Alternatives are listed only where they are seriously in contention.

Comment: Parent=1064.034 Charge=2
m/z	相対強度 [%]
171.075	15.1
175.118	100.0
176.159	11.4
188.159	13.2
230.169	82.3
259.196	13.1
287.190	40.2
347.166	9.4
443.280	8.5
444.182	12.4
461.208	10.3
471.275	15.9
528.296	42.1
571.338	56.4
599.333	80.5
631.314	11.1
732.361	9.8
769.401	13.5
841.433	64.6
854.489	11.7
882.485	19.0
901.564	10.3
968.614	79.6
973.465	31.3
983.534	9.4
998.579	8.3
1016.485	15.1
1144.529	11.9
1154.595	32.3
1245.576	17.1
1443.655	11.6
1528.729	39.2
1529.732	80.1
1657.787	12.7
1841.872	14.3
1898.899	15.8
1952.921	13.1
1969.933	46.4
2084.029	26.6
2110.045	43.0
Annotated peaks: 171.08 (internal-P[Oxidation]G) | 175.12 (y1) | 230.17 (tag ion) | 259.20 (a1) | 287.19 (b1) | 347.17 (y3) | 443.28 (a3) | 444.18 (y4-17) | 461.21 (y4) | 471.28 (b3) | 528.30 (b4) | 571.34 (a5) | 599.33 (b5) | 631.31 (y6) | 732.36 (y7) | 769.40 (b7) | 854.49 (a8) | 882.49 (b8) | 973.47 (y10) | 983.53 (b9) | 1144.53 (y12) | 1154.60 (b11) | 1245.58 (y13) | 1528.73 (y16)
Potential peptides:
#1 [TMT6plex]-GPSGAP[Oxidation]GITGNP[Oxidation]GATGINGDR, probability 0.75
#2 other, probability 0.25

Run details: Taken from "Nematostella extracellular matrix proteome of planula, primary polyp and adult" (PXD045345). Source species: Nematostella vectensis. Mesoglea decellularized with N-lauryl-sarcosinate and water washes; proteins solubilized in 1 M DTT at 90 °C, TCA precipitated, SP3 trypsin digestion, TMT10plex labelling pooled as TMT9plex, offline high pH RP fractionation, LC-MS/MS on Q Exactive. Experimental condition: material: decellularized mesoglea (extracellular matrix). Protease: trypsin. Run on Q Exactive.